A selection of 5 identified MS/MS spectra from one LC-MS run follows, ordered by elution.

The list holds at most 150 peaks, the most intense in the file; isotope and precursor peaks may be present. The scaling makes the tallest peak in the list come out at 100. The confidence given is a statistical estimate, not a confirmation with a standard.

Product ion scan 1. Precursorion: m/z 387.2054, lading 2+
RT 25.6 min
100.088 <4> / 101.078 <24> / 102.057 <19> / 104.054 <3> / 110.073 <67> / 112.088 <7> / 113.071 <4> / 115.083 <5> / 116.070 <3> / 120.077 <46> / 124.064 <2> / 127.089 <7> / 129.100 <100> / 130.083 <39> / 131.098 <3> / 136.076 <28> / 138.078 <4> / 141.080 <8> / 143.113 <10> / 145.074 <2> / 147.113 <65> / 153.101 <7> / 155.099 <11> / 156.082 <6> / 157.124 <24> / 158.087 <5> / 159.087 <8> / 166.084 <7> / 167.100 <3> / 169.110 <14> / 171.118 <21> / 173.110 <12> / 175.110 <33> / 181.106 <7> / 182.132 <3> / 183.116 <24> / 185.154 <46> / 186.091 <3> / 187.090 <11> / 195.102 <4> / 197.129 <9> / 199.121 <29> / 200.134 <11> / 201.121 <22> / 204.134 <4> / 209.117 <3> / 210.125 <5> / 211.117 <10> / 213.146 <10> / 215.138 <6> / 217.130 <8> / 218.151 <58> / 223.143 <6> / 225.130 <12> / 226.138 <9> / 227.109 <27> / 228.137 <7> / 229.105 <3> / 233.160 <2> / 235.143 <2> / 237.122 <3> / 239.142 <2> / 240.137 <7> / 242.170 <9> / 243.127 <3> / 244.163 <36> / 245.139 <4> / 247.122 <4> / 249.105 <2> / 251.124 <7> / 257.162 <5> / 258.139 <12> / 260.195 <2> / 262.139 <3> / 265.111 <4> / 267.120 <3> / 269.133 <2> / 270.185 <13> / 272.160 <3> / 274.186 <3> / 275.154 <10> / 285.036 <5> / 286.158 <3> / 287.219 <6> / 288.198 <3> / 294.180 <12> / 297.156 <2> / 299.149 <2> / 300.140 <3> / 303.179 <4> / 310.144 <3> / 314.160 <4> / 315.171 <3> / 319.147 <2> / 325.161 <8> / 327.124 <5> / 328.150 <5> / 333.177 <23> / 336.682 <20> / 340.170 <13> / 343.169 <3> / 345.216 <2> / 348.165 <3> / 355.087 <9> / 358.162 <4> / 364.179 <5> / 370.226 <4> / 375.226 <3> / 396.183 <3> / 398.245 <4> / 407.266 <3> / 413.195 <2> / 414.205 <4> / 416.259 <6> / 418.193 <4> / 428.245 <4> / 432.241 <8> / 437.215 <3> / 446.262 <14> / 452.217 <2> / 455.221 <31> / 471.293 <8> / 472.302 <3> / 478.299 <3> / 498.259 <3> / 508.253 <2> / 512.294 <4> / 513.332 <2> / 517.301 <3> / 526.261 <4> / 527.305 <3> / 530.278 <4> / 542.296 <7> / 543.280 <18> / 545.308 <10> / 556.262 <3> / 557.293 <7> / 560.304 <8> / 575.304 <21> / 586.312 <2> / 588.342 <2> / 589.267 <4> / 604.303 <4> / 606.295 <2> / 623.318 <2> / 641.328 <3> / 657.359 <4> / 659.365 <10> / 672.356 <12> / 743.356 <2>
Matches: {"TPELDAK": "almost certain, 99%"}
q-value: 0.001
Identified fragments: 147.11 y1, 218.15 y2, 333.18 y3, 201.12 y2-17, 575.30 y5, 336.68 y6^2, 446.26 y4, 672.36 y6, 557.29 y5-18, 328.15 b3, 556.26 b5

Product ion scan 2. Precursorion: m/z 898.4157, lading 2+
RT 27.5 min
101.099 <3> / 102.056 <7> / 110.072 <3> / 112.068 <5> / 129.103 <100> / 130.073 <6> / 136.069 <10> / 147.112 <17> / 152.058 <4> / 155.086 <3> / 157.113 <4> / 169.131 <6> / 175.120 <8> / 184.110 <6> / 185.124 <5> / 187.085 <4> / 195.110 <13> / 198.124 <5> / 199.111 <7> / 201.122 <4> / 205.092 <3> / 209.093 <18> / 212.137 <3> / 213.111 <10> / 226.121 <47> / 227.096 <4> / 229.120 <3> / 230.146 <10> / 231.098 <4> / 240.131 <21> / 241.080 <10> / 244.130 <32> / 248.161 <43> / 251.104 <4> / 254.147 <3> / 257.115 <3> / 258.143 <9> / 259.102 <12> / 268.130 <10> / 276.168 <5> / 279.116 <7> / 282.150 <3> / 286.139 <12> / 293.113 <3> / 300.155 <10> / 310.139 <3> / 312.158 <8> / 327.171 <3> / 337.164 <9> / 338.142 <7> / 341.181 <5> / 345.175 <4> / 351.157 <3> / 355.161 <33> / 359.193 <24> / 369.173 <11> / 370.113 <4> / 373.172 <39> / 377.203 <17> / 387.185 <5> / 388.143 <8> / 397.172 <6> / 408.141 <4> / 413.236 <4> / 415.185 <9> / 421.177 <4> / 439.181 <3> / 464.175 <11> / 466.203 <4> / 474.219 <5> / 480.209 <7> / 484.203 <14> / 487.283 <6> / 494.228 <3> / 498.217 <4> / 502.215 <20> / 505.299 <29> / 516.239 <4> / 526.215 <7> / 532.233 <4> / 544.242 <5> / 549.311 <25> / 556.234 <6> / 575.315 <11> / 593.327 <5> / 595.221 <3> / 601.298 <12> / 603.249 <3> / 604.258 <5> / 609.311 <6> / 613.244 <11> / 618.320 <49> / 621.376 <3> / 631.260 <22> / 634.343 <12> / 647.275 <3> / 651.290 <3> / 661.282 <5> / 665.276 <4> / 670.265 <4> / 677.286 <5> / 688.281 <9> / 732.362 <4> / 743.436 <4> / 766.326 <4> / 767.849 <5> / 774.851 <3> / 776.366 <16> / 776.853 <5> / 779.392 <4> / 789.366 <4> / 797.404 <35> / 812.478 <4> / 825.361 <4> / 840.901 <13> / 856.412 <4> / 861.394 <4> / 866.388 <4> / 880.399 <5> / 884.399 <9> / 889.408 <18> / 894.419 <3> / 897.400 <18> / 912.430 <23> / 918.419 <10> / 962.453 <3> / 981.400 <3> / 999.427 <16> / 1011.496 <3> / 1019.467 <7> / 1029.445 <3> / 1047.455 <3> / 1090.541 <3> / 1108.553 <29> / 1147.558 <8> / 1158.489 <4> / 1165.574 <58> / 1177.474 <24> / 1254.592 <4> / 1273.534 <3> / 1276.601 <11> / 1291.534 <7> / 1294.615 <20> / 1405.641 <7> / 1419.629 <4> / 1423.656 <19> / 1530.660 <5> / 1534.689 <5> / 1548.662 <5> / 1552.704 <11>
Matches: {"DKEEEGPVDYEKETK": "almost certain, 99%"}
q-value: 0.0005
Identified fragments: 129.10 y1-18, 1165.57 y10, 226.12 b2-18, 248.16 y2, 373.17 b3, 797.40 y6, 355.16 b3-18, 244.13 b2, 1108.55 y9, 505.30 y4, 359.19 y3-18, 912.43 y7, 631.26 b5, 1294.62 y11, 502.22 b4, 1423.66 y12, 889.41 p-18^2, 147.11 y1, 377.20 y3, 999.43 b9, 484.20 b4-18, 840.90 y14^2, 634.34 y5, 1552.70 y13, 613.24 b5-18, 1276.60 y11-18, 884.40 b8, 688.28 b6, 258.14 int(KE), 312.16 int(PVD), 1147.56 y10-18, 1405.64 y12-18, 1291.53 b11, 102.06 imm. E, 487.28 y4-18, 767.85 y13-18^2, 604.26 int(PVDYE), 1534.69 y13-18, 1548.66 b13, 387.19 int(KEE), 776.85 y13^2, 1530.66 b13-18, 474.22 a4, 670.27 b6-18, 766.33 b13-17^2, 1419.63 b12, 231.10 int(ET), 866.39 b8-18, 825.36 b14^2, 345.18 a3, 779.39 y6-18, 732.36 int(PVDYEK), 408.14 int(DYE), 894.42 y7-18, 1090.54 y9-18, 1011.50 y8, 1273.53 b11-18, 293.11 int(YE)

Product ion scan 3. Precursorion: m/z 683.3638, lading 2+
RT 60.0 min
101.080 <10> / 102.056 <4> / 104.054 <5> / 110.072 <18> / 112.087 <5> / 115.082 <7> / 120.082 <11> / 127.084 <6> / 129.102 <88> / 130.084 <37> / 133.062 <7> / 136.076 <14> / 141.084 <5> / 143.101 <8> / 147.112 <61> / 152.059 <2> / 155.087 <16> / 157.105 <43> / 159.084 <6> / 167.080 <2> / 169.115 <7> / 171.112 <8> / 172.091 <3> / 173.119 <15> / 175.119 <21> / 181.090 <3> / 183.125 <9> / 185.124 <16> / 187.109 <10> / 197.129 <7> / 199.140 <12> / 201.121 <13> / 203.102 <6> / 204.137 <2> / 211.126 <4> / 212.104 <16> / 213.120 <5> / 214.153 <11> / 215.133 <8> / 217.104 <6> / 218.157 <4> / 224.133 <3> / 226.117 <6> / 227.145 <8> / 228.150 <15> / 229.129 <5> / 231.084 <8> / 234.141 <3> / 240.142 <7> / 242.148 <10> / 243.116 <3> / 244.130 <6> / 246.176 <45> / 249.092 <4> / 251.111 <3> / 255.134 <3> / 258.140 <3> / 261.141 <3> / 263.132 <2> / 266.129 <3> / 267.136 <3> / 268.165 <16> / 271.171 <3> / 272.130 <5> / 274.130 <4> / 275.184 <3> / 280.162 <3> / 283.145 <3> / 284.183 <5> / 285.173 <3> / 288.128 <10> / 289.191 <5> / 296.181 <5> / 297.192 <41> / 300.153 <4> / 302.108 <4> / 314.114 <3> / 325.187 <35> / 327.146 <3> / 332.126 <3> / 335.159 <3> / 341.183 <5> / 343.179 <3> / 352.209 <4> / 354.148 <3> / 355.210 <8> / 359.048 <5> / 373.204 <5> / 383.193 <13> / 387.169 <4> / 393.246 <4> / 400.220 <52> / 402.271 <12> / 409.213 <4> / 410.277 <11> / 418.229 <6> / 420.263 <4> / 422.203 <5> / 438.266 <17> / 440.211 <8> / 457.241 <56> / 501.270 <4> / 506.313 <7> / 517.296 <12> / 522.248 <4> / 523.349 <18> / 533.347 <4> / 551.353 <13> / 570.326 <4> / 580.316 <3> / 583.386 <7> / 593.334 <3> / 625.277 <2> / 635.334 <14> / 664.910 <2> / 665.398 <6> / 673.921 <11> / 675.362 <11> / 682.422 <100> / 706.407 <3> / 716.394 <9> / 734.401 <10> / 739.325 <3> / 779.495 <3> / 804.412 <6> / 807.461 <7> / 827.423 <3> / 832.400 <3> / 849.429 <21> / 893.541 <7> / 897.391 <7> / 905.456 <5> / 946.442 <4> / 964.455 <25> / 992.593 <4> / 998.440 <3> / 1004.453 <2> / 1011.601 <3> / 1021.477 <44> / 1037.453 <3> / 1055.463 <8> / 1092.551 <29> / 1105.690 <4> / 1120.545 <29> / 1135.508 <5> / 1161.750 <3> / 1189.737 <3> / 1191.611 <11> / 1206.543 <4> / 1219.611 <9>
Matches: {"RYAMLVDDGVVK": "almost certain, 99%"}
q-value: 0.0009
Identified fragments: 129.10 y1-18, 147.11 y1, 1021.48 b9, 130.08 y1-17, 1120.55 b10, 1092.55 a10, 964.46 b8, 849.43 b7, 136.08 imm. Y, 635.33 b5, 402.27 y4, 517.30 y5, 1191.61 y11-18, 734.40 b6, 1219.61 b11, 716.39 b6-18, 104.05 imm. M, 112.09 imm. R-17, 522.25 b4, 946.44 b8-18, 706.41 a6, 832.40 b7-17, 1004.45 b9-17

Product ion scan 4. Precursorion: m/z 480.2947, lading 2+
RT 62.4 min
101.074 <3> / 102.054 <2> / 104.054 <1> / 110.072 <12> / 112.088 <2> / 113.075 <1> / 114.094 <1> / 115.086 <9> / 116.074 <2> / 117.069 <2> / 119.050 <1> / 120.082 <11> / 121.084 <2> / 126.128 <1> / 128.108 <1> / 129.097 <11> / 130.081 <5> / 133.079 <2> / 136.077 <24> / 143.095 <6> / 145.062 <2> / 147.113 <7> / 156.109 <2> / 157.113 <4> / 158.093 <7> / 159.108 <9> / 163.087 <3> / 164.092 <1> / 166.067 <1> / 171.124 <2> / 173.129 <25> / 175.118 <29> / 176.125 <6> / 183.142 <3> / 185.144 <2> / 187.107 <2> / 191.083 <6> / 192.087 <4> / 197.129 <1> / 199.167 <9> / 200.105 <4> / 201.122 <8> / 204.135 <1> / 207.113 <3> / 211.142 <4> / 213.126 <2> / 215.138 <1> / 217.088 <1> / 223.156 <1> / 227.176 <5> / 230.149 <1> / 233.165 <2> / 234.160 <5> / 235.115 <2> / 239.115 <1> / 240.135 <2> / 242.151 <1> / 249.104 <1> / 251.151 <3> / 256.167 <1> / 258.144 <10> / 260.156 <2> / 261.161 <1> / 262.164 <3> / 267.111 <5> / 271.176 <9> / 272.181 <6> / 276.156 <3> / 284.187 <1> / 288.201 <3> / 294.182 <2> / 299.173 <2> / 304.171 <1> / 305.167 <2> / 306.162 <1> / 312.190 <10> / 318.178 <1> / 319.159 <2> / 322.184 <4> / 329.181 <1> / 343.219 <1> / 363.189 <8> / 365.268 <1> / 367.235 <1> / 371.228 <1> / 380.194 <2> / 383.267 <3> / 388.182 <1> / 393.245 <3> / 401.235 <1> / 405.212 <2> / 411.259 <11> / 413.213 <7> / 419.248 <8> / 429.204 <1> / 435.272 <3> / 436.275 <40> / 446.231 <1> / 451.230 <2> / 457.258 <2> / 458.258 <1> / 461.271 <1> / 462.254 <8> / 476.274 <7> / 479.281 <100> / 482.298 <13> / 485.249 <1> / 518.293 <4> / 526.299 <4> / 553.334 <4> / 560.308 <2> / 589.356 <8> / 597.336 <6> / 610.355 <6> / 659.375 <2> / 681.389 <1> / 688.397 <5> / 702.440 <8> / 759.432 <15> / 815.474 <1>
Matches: {"SGIIIISEK": "highly likely, 90%"}
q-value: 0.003
Identified fragments: 258.14 b3, 363.19 y3, 702.44 y6, 589.36 y5, 147.11 y1, 476.27 y4, 276.16 y2, 240.14 b3-18, 145.06 b2, 102.05 imm. E, 371.23 b4, 230.15 a3, 458.26 y4-18
Likely also present: SIAGIITER, 2+, precursor 480.28. Ions: 175.12 y1, 201.12 b2, 329.18 b4, 405.21 y3, 518.29 y4, 688.40 y6, 759.43 y7

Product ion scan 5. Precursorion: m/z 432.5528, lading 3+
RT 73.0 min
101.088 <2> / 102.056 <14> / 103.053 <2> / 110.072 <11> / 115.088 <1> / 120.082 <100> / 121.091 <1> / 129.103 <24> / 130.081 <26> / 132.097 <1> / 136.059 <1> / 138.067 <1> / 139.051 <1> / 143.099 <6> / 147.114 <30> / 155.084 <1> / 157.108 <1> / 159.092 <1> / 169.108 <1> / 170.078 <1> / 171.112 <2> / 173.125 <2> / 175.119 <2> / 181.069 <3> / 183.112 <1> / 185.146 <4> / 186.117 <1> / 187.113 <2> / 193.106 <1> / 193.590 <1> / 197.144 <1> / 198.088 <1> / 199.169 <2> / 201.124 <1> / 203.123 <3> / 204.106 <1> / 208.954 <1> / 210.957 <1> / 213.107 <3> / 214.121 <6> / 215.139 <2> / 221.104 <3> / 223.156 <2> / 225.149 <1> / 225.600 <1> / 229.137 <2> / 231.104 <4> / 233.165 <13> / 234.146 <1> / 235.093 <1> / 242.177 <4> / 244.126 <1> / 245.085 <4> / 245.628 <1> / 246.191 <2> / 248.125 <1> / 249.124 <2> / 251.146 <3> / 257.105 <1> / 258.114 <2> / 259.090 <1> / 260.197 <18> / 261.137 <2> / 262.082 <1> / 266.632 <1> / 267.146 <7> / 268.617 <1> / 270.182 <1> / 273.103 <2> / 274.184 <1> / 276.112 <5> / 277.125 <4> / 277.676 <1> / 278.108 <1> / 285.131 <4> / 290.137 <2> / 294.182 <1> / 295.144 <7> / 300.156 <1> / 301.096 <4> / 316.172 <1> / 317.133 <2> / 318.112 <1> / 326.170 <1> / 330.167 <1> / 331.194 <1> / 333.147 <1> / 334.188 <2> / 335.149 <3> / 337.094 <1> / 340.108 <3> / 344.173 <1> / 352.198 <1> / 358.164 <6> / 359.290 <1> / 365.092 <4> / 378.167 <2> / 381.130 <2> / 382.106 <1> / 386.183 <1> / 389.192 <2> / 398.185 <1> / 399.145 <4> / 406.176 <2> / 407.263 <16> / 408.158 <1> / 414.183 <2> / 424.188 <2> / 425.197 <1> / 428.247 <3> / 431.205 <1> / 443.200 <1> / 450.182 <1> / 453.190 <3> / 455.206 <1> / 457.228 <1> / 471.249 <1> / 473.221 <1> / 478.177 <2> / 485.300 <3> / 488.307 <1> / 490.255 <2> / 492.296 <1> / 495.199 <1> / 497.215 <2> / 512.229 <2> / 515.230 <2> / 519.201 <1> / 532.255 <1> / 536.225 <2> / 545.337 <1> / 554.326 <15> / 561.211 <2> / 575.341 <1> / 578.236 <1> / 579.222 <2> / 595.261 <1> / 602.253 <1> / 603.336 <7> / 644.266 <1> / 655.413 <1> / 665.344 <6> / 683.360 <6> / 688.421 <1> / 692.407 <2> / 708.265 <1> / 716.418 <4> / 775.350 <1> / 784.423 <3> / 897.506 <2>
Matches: {"NM[Oxidation]HITEFFLK": "almost certain, 98%"}
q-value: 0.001
Identified fragments: 120.08 imm. F, 147.11 y1, 129.10 y1-18, 260.20 y2, 407.26 y3, 554.33 y4, 110.07 imm. H, 295.14 int(FF), 399.15 b3, 784.42 y6, 424.19 int(EFF), 381.13 b3-18, 378.17 int(TEF), 406.18 int(EFF-18), 334.19 int(HIT-18), 512.23 b4, 897.51 y7, 215.14 int(IT), 262.08 b2, 277.68 y4^2, 595.26 b5-18, 398.19 int(M[Oxidation]HI), 198.09 b2-64, 352.20 int(HIT), 495.20 b4-17

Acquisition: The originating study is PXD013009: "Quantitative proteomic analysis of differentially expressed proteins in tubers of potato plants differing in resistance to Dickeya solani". Sample origin: Solanum tuberosum. Experimental condition: material: tuber tissue. enzyme=trypsin. The data come from Q Exactive.